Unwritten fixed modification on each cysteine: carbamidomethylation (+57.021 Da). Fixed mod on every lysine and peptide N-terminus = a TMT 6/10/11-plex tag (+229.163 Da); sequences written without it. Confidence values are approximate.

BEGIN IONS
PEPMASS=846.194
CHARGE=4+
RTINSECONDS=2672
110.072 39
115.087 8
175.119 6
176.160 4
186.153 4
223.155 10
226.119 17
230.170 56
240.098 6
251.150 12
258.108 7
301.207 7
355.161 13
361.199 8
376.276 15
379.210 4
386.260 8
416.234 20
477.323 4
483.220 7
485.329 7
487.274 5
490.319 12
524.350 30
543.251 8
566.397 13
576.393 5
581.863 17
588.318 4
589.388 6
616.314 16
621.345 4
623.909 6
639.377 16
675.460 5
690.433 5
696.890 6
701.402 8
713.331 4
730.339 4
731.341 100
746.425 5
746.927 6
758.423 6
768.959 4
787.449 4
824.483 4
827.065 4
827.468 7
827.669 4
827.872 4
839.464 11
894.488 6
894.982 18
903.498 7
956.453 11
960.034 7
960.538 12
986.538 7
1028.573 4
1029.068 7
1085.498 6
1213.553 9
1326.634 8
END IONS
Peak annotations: y1 (376.276), y2 (490.319), y3 (589.388), y4 (690.433), y5²⁺ (524.350), y6²⁺ (581.863), y7²⁺ (639.377), y8²⁺ (696.890), y9²⁺ (746.425), y10²⁺ (839.464), y11²⁺ (903.498), y12²⁺ (960.034), y13²⁺ (1028.573), b1 (301.207), b2 (416.234), b3 (487.274), b4 (616.314), b5 (731.341), b7 (956.453), b8 (1085.498), b9 (1213.553), b10 (1326.634), y11-H2O²⁺ (894.488), y11-NH3²⁺ (894.982), b5-H2O (713.331), a4 (588.318), IH-CO internal (223.155), PQ internal (226.119), QE-H2O internal (240.098), IH internal (251.150), QE internal (258.108), PQE internal (355.161), QIH internal (379.210), PQEQ internal (483.220), H immonium (110.072), intact tag (230.170), y9²⁺ 13C (746.927), y12²⁺ 13C (960.538), y13²⁺ 13C (1029.068)
What it could be: {"ADAEDPQEQIHIQWVDDDKTVNK": "99%"}
Modifications: only the fixed ones; Formula: C139[13C]12H236N35[15N]3O49; Explained intensity: 79%; Cleavages seen: 21 of 22; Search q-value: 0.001; Precursor neutral mass: 3380.747 Da

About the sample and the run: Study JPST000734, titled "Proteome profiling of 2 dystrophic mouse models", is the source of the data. Sample origin: Mus musculus. Sample details: strain: C57BL/6 background; material: tibialis anterior muscle; health: mixed: healthy and Duchenne muscular dystrophy models; time: 80 weeks of age; multiplexed genotypes: wild type, mdx, mdx52 (3 mice each); fraction: IEF fraction 21. Protease used: trypsin. Acquired on Q Exactive with HCD.